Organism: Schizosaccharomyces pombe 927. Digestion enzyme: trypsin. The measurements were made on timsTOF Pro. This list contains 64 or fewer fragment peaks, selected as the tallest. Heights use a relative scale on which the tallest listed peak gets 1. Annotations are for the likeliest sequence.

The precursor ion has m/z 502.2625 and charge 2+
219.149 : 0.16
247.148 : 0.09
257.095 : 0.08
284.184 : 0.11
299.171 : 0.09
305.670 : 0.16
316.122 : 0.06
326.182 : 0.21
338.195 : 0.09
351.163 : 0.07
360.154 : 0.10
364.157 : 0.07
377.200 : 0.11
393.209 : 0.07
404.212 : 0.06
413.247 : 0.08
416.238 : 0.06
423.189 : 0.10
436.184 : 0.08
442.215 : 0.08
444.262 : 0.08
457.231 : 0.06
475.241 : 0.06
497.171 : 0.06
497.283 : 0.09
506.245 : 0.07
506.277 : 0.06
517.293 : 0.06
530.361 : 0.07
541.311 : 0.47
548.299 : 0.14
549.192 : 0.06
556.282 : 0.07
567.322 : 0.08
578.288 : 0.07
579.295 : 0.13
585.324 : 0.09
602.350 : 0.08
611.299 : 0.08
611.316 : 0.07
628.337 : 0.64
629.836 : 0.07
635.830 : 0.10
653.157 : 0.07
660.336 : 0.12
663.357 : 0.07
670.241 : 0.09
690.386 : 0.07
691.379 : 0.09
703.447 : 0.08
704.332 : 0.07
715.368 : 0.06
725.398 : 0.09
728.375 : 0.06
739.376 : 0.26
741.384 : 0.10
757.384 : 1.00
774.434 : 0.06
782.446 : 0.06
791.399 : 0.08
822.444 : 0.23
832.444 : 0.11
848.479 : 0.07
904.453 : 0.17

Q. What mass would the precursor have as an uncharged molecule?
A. Evaluating 2 × (m/z − 1.00728) gives 1002.510 Da.

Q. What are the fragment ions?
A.
444.262 y4
541.311 y5 +P
628.337 y6 +S
757.384 y7 +E
904.453 y8 +F
247.148 b2 +VF
326.182 y3-NH3
611.316 y6-NH3
305.670 y6-H2O++
739.376 y7-H2O
219.149 a2

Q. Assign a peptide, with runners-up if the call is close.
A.
1. VFESPTPAR | 99%